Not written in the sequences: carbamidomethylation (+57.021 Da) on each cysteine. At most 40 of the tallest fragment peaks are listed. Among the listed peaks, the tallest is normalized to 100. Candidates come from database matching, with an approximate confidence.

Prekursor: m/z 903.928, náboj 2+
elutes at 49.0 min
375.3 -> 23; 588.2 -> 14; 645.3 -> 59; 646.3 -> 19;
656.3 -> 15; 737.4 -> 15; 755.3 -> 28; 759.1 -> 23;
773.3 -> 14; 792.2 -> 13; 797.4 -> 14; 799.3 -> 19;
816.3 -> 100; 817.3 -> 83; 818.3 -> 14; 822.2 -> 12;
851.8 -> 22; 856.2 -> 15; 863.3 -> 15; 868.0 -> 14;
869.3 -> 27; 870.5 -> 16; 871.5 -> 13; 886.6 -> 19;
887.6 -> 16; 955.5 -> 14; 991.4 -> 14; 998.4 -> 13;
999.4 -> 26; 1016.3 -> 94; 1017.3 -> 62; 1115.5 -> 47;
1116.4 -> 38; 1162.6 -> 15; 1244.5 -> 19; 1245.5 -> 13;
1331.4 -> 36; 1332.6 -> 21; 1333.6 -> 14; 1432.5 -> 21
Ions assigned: 375.3 y3, 588.2 y5, 645.3 y6, 759.1 y7, 816.3 y8, 1016.3 y10, 1115.5 y11, 1244.5 y12, 1331.4 y13, 991.4 b10, 1162.6 b12, 1432.5 b15, 799.3 y8-NH3, 869.3 y9-H2O, 998.4 y10-H2O, 999.4 y10-NH3, 773.3 b8-H2O, 646.3 y6 isotope, 870.5 y9-H2O isotope, 1017.3 y10 isotope, 1116.4 y11 isotope, 1245.5 y12 isotope, 1332.6 y13 isotope
Suggested sequence: SSTSLSEVQ[+0.9840]AGNGNVAER
How sure: 98%
PTMs: deamidation on Q9; Molecular formula: C71H119N23O32; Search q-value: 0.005; Precursor neutral mass: 1805.841 Da; Residues the ladder does not order: S1-L5, Q9-A10, N14-V15, A16-R18

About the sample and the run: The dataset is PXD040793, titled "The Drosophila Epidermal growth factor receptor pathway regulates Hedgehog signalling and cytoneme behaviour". Origin (species): Drosophila melanogaster. Sample conditions: material: whole larvae; genotype: act-Gal4, Gal80ts > UAS-Ihog-RFP; treatment: RFP-Trap pull-down of Ihog-RFP; time: 18 h transgene expression; extract: RFP-Trap immunoprecipitate. Digestion of the proteins employed trypsin. Spectra were acquired by CID fragmentation; the instrument was LTQ Orbitrap Velos. MS2 resolution: low (0.5 m/z tolerance).